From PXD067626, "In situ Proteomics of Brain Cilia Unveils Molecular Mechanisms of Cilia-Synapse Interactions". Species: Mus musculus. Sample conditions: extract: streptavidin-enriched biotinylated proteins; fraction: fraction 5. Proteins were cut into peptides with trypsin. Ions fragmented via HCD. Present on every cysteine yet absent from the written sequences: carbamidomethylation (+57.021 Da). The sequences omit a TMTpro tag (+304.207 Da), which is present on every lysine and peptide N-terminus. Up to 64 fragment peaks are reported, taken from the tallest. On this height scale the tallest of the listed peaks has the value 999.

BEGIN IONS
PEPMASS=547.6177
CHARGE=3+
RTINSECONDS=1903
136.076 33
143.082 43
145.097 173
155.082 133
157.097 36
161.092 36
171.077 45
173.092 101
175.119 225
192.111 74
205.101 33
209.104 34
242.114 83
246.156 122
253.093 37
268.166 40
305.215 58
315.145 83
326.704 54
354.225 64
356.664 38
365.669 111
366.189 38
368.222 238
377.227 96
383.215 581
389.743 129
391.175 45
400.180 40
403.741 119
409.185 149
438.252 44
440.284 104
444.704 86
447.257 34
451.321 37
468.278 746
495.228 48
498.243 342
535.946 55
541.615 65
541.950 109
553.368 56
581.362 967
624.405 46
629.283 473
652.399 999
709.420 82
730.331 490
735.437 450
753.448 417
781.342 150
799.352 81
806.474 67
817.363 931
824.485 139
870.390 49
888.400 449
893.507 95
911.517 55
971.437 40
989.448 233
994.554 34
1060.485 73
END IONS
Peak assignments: Y immonium = 136.076, AT-CO internal = 145.097, AT-H2O internal = 155.082, AT internal = 173.092, y1 = 175.119, y3++ = 192.111, HA internal = 209.104, y2 = 246.156, DH internal = 253.093, tag ion = 305.215, y5++ = 315.145, y6-H2O++ = 356.664, y6++ = 365.669, y3-NH3 = 366.189, y3 = 383.215, y7-H2O++ = 400.180, y7++ = 409.185, a1 = 440.284, y8++ = 444.704, b1 = 468.278, y9++ = 495.228, y4 = 498.243, parent-H2O+++ = 541.615, parent-H2O+++ isotope = 541.950, a2 = 553.368, b2 = 581.362, a3 = 624.405, y5 = 629.283, b3 = 652.399, y6 = 730.331, b4-H2O = 735.437, b4 = 753.448, y7-H2O = 799.352, b5-H2O = 806.474, y7 = 817.363, b5 = 824.485, y8-H2O = 870.390, y8 = 888.400, b6-H2O = 893.507, b6 = 911.517, y9-H2O = 971.437, y9 = 989.448, b7-H2O = 994.554, y10 = 1060.485
Best match: YLATASTMDHAR (very high)
Formula: C64[13C]7H114N18[15N]2O22S
Monoisotopic mass: 1639.8313 Da
Mass error: -0.0 ppm
Stretches of unproven order: none